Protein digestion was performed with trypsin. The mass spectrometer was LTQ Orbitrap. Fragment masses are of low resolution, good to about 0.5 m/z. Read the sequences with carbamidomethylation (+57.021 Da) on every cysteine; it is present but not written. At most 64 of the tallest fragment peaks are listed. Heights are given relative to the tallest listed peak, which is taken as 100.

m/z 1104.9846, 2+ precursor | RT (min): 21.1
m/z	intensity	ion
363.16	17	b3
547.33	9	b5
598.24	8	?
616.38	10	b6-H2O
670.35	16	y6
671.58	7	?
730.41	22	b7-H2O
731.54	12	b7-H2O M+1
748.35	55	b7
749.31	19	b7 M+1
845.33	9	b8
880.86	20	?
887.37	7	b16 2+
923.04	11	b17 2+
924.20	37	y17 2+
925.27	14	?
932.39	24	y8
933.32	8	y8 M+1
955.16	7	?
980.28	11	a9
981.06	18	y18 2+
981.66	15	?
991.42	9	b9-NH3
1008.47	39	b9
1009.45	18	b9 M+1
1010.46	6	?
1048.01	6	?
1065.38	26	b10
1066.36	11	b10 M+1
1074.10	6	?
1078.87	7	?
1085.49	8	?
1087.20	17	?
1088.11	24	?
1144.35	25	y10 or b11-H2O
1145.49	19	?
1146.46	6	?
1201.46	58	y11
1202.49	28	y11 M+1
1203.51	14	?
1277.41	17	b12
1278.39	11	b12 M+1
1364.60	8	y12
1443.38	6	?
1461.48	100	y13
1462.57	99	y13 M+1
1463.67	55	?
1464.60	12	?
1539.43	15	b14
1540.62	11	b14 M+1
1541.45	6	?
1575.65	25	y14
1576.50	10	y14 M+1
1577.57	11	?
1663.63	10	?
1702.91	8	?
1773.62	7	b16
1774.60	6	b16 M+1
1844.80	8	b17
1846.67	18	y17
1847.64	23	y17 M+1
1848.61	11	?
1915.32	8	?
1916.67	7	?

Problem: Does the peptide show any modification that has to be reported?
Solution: Yes. On the peptide: cyclisation to pyroglutamate on the N-terminus.

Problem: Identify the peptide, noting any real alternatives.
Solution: (pyro)-QHNPSSNPYGPDFDYAAAFK
Confidence: high, 99%